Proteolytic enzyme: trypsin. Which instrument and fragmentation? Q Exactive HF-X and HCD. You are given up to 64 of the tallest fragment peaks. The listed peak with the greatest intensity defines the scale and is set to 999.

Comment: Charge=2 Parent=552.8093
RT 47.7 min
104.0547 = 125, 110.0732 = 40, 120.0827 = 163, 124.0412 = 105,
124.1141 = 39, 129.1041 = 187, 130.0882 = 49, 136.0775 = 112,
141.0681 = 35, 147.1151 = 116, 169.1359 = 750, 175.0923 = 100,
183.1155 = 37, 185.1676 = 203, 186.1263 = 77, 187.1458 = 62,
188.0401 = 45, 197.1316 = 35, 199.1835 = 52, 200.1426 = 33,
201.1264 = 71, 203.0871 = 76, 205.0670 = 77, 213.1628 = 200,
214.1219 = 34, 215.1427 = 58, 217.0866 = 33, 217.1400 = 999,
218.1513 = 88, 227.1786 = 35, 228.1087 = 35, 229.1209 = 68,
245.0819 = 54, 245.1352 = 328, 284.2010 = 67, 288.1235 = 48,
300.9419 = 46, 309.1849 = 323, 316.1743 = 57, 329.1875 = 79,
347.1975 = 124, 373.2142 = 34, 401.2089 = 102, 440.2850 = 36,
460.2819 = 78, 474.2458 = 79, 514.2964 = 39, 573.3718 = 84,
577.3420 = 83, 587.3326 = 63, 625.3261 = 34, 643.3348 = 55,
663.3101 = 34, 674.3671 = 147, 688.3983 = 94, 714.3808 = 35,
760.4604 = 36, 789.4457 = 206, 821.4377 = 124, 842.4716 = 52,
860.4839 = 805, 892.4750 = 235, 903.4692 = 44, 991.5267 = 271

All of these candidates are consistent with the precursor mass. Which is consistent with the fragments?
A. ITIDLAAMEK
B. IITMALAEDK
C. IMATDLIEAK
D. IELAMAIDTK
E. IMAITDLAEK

C, which is IMATDLIEAK.

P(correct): 0.99
Explained peaks: 147.1151 is y1; 218.1513 is y2; 347.1975 is y3; 460.2819 is y4; 573.3718 is y5; 688.3983 is y6; 789.4457 is y7; 860.4839 is y8; 991.5267 is y9; 245.1352 is b2; 316.1743 is b3; 129.1041 is y1-H2O; 130.0882 is y1-NH3; 200.1426 is y2-H2O; 201.1264 is y2-NH3; 329.1875 is y3-H2O; 842.4716 is y8-H2O; 217.1400 is a2; 175.0923 is int. MA-CO; 199.1835 is int. LI-CO; 203.0871 is int. MA; 217.0866 is int. TD; 227.1786 is int. LI; 229.1209 is int. DL; 288.1235 is int. ATD; 401.2089 is int. ATDL; 104.0547 is imm. M
Likely interfering peptide: VLAFSIANNR (2+, m/z 552.82): 213.1628 is b2; 284.2010 is b3; 474.2458 is y4; 587.3326 is y5; 674.3671 is y6; 821.4377 is y7; 892.4750 is y8